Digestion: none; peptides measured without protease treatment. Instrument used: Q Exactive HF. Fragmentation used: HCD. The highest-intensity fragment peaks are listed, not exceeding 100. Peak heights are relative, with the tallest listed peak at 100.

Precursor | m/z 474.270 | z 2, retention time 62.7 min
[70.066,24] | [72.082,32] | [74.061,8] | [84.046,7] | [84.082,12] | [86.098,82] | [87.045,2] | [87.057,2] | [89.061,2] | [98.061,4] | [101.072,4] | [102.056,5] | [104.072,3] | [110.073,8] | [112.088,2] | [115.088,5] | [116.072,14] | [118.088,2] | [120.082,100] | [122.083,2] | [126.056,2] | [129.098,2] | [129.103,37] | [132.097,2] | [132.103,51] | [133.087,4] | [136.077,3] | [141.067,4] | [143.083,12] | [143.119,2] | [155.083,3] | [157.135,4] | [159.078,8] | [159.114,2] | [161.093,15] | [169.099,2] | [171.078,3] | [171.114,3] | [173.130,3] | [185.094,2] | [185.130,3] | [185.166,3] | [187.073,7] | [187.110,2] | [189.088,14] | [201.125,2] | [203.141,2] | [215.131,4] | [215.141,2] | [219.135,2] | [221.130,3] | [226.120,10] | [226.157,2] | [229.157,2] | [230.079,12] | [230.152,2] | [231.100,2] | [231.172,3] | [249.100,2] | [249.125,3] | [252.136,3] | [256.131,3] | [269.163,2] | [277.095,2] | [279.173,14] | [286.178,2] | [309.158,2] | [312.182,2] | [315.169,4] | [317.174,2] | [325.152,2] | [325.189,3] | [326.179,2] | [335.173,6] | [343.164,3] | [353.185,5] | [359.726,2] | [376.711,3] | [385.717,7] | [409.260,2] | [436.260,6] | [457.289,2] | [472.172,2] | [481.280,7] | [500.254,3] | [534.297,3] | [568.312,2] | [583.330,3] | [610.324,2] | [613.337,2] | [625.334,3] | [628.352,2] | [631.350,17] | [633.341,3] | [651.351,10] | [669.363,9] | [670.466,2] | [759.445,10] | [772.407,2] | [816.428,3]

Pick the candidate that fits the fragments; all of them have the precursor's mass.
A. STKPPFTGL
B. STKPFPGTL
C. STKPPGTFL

C, STKPPGTFL.

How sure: 99%
Annotation: 132.103: y1, 279.173: y2, 534.297: y5, 631.350: y6, 759.445: y7, 189.088: b2, 568.312: b6, 669.363: b7, 816.428: b8, 613.337: y6-H2O, 171.078: b2-H2O, 651.351: b7-H2O, 326.179: b7-H2O++, 161.093: a2, 141.067: int. GT-H2O, 155.083: int. PG, 159.078: int. GT, 221.130: int. TF-CO, 226.157: int. KP, 230.152: int. TK, 249.125: int. TF, 252.136: int. PPG, 256.131: int. PGT, 353.185: int. PPGT, 500.254: int. PPGTF, 70.066: imm P, 74.061: imm T, 84.082: imm K-NH3, 86.098: imm L/I, 120.082: imm F